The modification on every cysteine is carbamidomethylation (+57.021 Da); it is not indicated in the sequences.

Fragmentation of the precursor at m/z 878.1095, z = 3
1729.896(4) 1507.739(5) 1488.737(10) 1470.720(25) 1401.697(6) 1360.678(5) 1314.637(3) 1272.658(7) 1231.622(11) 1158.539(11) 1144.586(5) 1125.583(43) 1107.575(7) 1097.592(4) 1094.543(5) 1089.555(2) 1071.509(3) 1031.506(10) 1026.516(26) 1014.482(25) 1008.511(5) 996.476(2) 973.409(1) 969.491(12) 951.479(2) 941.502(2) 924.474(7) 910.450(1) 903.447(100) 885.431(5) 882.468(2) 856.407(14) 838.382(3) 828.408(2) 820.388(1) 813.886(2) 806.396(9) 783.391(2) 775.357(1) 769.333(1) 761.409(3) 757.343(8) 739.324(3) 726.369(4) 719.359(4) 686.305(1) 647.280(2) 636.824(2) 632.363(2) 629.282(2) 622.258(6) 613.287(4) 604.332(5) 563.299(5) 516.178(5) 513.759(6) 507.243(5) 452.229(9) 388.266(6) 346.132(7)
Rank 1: S[Formyl]KPETGEVIGVFESLQPSDTDLGAK
Confidence in the match: 35%
Could also be: [Formyl]-SKPETGEVIGVFESLQPSDTDLGAK (confidence 25%); SKPET[Formyl]GEVIGVFESLQPSDTDLGAK (confidence 20%); none of these (confidence 20%)
Too few site-determining ions to place the modification firmly.
Labelled peaks (first sequence):
452.23,y9^2
507.24,y10-18^2
513.76,b10^2
563.30,b11^2
604.33,y6
613.29,internal PETGEV
629.28,internal PSDTDL
636.82,b12^2
719.36,y7
739.32,b7-18
757.34,b7
806.40,y8
838.38,b8-18
856.41,b8
885.43,y9-18
903.45,y9
941.50,a9
951.48,b9-18
969.49,b9
1008.51,b10-18
1014.48,y10-17
1026.52,b10
1031.51,y10
1097.59,a11
1107.58,b11-18
1125.58,b11
1144.59,y11
1231.62,y12
1272.66,b12
1360.68,y13
1401.70,b13
1470.72,b14-18
1488.74,b14
1507.74,y14
1729.90,b16

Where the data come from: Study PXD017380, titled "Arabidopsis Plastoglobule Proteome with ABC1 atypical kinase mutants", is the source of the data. Organism of origin: Arabidopsis thaliana. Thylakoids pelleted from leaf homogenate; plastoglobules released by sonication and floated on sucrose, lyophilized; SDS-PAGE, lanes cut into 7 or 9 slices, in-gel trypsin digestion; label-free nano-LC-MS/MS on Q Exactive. Sample conditions: strain: Col-0; time: 2.5 weeks growth; medium: soil, 16 hour photoperiod. Enzymatic digestion was performed using trypsin. Analysis was carried out on Q Exactive.